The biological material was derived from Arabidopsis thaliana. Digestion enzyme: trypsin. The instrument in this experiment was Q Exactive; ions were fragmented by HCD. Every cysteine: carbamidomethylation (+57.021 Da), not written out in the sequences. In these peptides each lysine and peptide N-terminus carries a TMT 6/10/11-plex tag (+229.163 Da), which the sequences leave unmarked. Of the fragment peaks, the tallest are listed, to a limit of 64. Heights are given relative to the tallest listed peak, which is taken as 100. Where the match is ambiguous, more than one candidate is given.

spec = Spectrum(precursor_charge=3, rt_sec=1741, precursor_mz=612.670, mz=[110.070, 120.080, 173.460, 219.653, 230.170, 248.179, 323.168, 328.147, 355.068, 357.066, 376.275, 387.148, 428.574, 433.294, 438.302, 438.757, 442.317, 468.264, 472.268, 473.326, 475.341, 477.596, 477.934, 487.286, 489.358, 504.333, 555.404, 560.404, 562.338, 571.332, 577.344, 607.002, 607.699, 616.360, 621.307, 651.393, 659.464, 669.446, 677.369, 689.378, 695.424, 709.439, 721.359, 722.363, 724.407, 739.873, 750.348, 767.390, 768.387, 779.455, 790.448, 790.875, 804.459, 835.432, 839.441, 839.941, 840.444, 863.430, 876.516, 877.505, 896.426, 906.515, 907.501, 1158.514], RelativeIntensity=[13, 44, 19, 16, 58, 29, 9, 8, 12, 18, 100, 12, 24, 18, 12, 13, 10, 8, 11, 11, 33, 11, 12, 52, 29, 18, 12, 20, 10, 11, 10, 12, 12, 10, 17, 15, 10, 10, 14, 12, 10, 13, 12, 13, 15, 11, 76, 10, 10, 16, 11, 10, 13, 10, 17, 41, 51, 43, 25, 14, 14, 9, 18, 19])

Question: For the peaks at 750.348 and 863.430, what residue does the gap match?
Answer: Observed 113.082, residue mass 113.084, matched to leucine or isoleucine (L/I).

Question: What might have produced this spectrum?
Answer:
  DFEELPPGAFQK: very high

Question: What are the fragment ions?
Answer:
- immonium F, 120.080
- cleaved tag, 230.170
- internal-PPGA, 323.168
- y1, 376.275
- y6²⁺, 438.757
- y7²⁺, 487.286
- y2, 504.333
- b3, 621.307
- y3, 651.393
- b4, 750.348
- y5, 779.455
- a5, 835.432
- b5, 863.430
- y6, 876.516

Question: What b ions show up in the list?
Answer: b3, b4 and b5.